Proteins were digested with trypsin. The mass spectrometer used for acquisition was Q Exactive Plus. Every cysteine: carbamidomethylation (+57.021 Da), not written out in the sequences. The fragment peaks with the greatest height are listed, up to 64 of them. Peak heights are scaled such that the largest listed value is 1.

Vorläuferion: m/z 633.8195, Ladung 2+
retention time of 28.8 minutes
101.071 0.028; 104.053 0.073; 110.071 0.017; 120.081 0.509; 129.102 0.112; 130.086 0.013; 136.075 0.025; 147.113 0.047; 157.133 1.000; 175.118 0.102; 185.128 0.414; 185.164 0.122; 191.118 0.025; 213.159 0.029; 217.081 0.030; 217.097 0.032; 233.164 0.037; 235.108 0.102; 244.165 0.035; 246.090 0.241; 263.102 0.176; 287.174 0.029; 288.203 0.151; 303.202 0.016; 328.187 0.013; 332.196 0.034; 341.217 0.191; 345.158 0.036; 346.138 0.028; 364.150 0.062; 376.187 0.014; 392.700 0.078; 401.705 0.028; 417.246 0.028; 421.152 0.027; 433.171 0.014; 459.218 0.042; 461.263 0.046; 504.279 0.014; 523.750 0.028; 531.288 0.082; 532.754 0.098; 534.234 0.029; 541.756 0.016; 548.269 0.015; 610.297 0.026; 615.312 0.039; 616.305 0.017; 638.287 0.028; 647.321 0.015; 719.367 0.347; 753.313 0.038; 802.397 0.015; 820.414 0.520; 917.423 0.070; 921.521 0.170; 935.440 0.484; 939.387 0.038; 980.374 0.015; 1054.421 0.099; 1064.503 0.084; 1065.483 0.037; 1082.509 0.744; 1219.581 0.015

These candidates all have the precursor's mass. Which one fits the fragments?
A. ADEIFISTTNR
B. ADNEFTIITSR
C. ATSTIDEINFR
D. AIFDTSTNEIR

D
Counting the matched b and y ions gives 1 for A, 1 for B, 1 for C and 12 for D.

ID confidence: 0.99
Fragment assignments: y1 at 175.12, y2 at 288.20, y3 at 417.25, y4 at 531.29, y6 at 719.37, y7 at 820.41, y8 at 935.44, y9 at 1082.51, y9(2+) at 541.76, b2 at 185.13, b3 at 332.20, b5 at 548.27, y5-17 at 615.31, y7-18 at 802.40, y7-18(2+) at 401.71, y8-18 at 917.42, y8-18(2+) at 459.22, y9-18 at 1064.50, y9-17 at 1065.48, y9-18(2+) at 532.75, a2 at 157.13, DT internal at 217.08, FD-28 internal at 235.11, FD internal at 263.10, FDT-18 internal at 346.14, FDT internal at 364.15, IFD internal at 376.19, Imm-F at 120.08